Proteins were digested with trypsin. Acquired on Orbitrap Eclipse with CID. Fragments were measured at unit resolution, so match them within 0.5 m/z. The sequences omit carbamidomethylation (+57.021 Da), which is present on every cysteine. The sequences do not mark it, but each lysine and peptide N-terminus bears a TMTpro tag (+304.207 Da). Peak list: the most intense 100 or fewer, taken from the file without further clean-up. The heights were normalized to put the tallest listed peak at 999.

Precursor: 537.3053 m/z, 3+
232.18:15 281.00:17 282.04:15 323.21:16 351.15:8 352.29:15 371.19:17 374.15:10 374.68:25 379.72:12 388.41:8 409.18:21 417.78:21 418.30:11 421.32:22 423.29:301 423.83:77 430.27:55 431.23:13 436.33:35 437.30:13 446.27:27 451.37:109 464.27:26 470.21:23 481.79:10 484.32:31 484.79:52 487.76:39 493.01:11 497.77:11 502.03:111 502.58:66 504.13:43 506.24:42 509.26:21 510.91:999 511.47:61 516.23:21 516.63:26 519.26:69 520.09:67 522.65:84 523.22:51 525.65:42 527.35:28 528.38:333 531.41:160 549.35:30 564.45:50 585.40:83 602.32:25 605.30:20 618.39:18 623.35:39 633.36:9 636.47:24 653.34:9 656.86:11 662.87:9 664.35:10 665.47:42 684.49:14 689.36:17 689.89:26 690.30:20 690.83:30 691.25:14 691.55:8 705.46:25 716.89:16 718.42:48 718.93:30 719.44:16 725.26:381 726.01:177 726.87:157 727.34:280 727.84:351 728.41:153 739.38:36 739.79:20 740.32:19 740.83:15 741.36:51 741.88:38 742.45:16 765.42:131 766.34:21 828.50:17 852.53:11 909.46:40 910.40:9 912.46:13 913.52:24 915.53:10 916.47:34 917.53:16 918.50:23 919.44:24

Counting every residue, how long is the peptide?
Peptide length = 12 residues.

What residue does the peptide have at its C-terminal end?
Arginine (R)

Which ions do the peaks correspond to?
- y8 2+, 423.29
- b1, 436.33
- b1 M+1, 437.30
- y10-H2O 2+ or y10-NH3 2+, 522.65
- b2, 549.35
- y5-NH3, 585.40
- y5, 602.32
- b3, 636.47
- b4, 765.42
- b4 M+1, 766.34
- b6, 909.46
- b6 M+1, 910.40

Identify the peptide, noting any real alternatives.
MLSESGVTLRGR, probability 0.99

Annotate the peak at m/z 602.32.
You are looking at y5 at m/z 602.32, which corresponds to the last 5 residues (TLRGR), charge 1+.

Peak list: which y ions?
y5 and y8.

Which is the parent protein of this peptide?
Transcriptional regulator (KY5_1756c, A0A291Q5R2), residues 63 to 74 (not unique: other genes encoding it, 1).